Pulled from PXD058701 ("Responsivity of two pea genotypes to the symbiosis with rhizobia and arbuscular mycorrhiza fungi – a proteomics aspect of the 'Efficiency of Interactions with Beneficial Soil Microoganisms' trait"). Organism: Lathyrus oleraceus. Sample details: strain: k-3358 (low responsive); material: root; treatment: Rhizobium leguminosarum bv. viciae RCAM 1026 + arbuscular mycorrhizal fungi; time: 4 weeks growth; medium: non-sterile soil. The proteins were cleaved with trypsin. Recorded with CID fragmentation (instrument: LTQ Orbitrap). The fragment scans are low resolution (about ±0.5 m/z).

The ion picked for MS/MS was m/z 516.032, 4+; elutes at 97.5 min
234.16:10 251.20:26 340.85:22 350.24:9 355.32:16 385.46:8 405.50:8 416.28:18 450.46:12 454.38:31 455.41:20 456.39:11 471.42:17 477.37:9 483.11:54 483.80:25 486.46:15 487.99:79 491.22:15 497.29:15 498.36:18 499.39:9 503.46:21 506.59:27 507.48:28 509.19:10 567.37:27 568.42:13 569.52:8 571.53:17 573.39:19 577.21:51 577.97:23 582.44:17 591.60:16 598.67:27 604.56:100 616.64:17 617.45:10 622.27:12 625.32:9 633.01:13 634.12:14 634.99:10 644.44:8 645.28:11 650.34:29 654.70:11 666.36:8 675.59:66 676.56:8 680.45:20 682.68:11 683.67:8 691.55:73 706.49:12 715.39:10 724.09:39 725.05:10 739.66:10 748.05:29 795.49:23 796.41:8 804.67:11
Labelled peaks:
251.20: b2
350.24: b3
385.46: b9³⁺
454.38: y4
567.37: y5
568.42: y5+i
577.21: b9²⁺
604.56: y15³⁺
633.01: y11²⁺
634.12: b10²⁺
650.34: b5
680.45: y6
691.55: b11²⁺
706.49: y12²⁺
748.05: b12²⁺
795.49: y7
796.41: y7+i
804.67: b13²⁺
Best candidate: IHVYHFNQNLDLLHIGK - 99%
Intensity explained: 37% | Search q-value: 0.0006 | Observed mass: 2060.099 Da | Stretches of unproven order: I1-H2, Y4-H5, N7-N9, H14-K17